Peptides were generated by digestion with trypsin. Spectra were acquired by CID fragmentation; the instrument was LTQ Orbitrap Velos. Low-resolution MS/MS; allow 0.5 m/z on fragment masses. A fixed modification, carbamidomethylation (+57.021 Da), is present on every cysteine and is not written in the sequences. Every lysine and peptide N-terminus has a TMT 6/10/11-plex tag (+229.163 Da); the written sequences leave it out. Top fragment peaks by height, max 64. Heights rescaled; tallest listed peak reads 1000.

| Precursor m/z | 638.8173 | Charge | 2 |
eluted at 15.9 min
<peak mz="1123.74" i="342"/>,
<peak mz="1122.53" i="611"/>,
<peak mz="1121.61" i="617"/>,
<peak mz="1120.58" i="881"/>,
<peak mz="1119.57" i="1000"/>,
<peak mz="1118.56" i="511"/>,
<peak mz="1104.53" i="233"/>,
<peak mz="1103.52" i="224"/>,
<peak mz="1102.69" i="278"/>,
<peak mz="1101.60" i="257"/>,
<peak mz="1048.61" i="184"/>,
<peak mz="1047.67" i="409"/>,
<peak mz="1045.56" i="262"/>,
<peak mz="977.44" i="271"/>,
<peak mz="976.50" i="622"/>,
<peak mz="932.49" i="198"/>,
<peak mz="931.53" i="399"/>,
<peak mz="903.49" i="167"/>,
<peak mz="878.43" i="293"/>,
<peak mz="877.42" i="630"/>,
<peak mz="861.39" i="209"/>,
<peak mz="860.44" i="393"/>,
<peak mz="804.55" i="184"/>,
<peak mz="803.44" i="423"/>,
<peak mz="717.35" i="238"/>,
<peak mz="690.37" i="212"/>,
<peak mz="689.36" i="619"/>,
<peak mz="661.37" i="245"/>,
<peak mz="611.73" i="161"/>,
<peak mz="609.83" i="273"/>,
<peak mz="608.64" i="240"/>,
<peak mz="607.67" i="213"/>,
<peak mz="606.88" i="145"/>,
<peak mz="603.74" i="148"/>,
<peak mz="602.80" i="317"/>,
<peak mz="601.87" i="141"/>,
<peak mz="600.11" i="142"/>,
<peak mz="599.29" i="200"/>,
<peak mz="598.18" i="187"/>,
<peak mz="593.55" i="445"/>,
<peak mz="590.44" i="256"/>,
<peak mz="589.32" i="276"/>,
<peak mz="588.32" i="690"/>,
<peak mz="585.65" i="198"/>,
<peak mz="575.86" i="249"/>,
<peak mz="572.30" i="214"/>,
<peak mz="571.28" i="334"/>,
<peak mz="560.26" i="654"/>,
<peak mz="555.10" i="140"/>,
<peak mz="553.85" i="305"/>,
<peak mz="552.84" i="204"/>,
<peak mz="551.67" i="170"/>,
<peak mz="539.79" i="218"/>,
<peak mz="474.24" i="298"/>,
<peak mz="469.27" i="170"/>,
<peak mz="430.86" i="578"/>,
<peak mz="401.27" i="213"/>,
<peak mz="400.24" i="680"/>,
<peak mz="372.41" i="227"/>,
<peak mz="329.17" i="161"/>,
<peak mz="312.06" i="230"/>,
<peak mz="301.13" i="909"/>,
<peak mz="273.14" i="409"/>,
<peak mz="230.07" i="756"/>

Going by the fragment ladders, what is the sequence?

In neutral form, the 2+ precursor at m/z 638.8173 has a mass of 1275.620 Da.

y fragments, read from the C-terminus, starting with one water and one proton (19.018):
y 474.24: +455.22 = a gap, left open
y 588.32: +114.08 = N
y 717.35: +129.03 = E
y 877.42: +160.07 = C(+57.02)
y 976.50: +99.08 = V
The whole peptide (MH+) lies 300.13 above the last y ion, matching A with the terminal +229.16

The b-ion series, read from the N-terminus, with a start of 1.007 (one proton):
b1 301.13: +300.12 = A with the terminal +229.16
b2 400.24: +99.11 = V
b3 560.26: +160.02 = C(+57.02)
b4 689.36: +129.10 = E
b5 803.44: +114.08 = N
b6 860.44: +57.00 = G
b7 931.53: +71.09 = A
b8 1045.56: +114.03 = N
b9 1102.69: +57.13 = G
Delta mass, final b ion to full peptide (MH+ minus water): 155.93 = R

With a calculated mass of 1275.619 Da, AVCENGANGR is the matched peptide.

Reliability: 99%
Peak assignments: {"273.14": "a1", "301.13": "b1", "329.17": "y3-NH3", "372.41": "a2", "400.24": "b2", "401.27": "b2 isotope", "474.24": "y5", "560.26": "b3", "588.32": "y6", "589.32": "y6 isotope", "661.37": "a4", "689.36": "b4", "690.37": "b4 isotope", "717.35": "y7", "803.44": "b5", "804.55": "b5 isotope", "860.44": "b6", "861.39": "b6 isotope", "877.42": "y8", "878.43": "y8 isotope", "903.49": "a7", "931.53": "b7", "932.49": "b7 isotope", "976.50": "y9", "977.44": "y9 isotope", "1045.56": "b8", "1102.69": "b9", "1103.52": "b9 isotope"}